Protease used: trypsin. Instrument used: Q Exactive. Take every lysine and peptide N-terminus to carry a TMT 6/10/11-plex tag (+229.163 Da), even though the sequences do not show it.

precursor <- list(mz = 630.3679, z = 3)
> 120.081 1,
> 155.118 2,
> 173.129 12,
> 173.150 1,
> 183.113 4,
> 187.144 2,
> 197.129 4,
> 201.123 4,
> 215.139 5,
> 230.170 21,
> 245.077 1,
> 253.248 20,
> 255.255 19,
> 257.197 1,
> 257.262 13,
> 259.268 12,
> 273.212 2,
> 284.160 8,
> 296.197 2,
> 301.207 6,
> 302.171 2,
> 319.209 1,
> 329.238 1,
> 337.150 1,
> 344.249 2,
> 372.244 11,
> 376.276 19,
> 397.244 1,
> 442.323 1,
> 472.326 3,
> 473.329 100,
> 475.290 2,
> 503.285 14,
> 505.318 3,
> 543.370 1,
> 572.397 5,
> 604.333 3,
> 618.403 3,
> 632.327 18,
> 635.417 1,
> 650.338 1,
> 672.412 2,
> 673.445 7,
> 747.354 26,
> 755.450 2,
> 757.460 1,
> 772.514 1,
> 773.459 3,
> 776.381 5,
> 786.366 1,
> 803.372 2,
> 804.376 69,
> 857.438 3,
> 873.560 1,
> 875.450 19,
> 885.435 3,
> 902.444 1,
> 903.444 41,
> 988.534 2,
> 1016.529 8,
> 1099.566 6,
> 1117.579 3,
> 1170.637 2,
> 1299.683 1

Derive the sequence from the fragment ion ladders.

Since the precursor at m/z 630.3679 has charge 3+, its neutral mass is 1888.082 Da.

y series, read from the C-terminus, starting from water plus a proton (19.018):
y1 376.276: +357.258 = K(+229.16)
y2 473.329: +97.053 = P
y3 572.397: +99.068 = V
y4 673.445: +101.048 = T
y5 772.514: +99.069 = V
y6 873.560: +101.046 = T
Delta (MH+ - last y): 1015.53 = a gap (residues unknown)

b series, N-terminal end first, starting from the mass of a proton (1.007):
b1 301.207: +300.200 = A with the terminal +229.16
b2 372.244: +71.037 = A
b3 503.285: +131.041 = M
b4 632.327: +129.042 = E
b5 747.354: +115.027 = tentatively D
b6 804.376: +57.022 = G
b7 903.444: +99.068 = V
b8 1016.529: +113.085 = L/I
b9 1117.579: +101.050 = T

Together the steps give AAME[115.027 Da]GVLTVTVPK, with each open stretch written as its mass. I and L are not distinguished.

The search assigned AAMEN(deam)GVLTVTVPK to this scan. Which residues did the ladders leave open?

115.027 Da is N(deam), whose residues add up to 115.027.
The whole peptide comes to 1888.075 Da, against 1888.082 measured.

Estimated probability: 99%
Peak annotations: 473.329: y(2), 804.376: b(6), 903.444: b(7), 747.354: b(5), 230.170: whole tag, 875.450: a(7), 376.276: y(1), 632.327: b(4), 503.285: b(3), 173.129: internal-TV-CO, 372.244: b(2), 284.160: internal-TVT-H2O, 1016.529: b(8), 673.445: y(4), 1099.566: b(9)-H2O, 301.207: b(1), 215.139: internal-LT, 572.397: y(3), 776.381: a(6), 201.123: internal-TV, 183.113: internal-TV-H2O, 197.129: internal-VP, 604.333: a(4), 1117.579: b(9), 885.435: b(7)-H2O, 475.290: a(3), 273.212: a(1), 344.249: a(2), 187.144: internal-LT-CO, 302.171: internal-TVT, 988.534: a(8), 786.366: b(6)-H2O, 772.514: y(5), 873.560: y(6), 1299.683: b(11)-H2O, 397.244: internal-VTVP, 245.077: internal-EN(deam)